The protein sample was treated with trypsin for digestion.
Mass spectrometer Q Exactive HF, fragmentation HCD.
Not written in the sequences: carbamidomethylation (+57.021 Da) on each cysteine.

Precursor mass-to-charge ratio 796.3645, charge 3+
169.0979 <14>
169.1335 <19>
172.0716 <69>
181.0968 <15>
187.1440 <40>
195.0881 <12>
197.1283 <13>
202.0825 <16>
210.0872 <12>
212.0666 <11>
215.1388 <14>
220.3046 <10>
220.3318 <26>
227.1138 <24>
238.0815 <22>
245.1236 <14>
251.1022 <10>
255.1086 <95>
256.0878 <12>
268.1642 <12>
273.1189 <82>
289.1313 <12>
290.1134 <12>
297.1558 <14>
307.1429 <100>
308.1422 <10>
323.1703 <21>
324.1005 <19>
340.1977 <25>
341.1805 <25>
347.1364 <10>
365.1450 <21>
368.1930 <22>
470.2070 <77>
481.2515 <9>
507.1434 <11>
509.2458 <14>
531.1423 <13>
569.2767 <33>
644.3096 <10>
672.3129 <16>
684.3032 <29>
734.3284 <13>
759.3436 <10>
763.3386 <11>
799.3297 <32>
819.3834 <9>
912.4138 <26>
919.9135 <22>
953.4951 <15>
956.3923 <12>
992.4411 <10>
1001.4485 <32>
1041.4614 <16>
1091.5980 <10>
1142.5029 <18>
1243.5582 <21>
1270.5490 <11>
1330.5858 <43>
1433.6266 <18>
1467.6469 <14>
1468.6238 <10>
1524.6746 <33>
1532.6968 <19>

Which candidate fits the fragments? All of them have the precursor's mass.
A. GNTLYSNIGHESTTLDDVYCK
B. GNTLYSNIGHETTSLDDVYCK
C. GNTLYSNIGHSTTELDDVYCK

Which one? C, GNTLYSNIGHSTTELDDVYCK.

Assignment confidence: 0.99
Interpreted peaks:
m/z 307.1429: y2
m/z 255.1086: b3-H2O
m/z 273.1189: b3
m/z 470.2070: y3
m/z 172.0716: b2
m/z 1330.5858: y11
m/z 187.1440: int. TL-CO
m/z 1524.6746: y13
m/z 569.2767: y4
m/z 1001.4485: y17++
m/z 799.3297: y6
m/z 684.3032: y5
m/z 912.4138: y7
m/z 919.9135: y16++
m/z 368.1930: b4-H2O
m/z 365.1450: int. YSN
m/z 1243.5582: y10
m/z 324.1005: int. YC
m/z 1142.5029: y9
m/z 1041.4614: y8
m/z 202.0825: int. SN
m/z 245.1236: a3
m/z 1467.6469: y12
m/z 215.1388: int. TL
m/z 734.3284: y12++
m/z 197.1283: int. TL-H2O
m/z 290.1134: y2-NH3
m/z 195.0881: int. GH
m/z 289.1313: y2-H2O
m/z 992.4411: y17-H2O++
m/z 251.1022: int. YS
m/z 347.1364: int. YSN-H2O
m/z 819.3834: y14++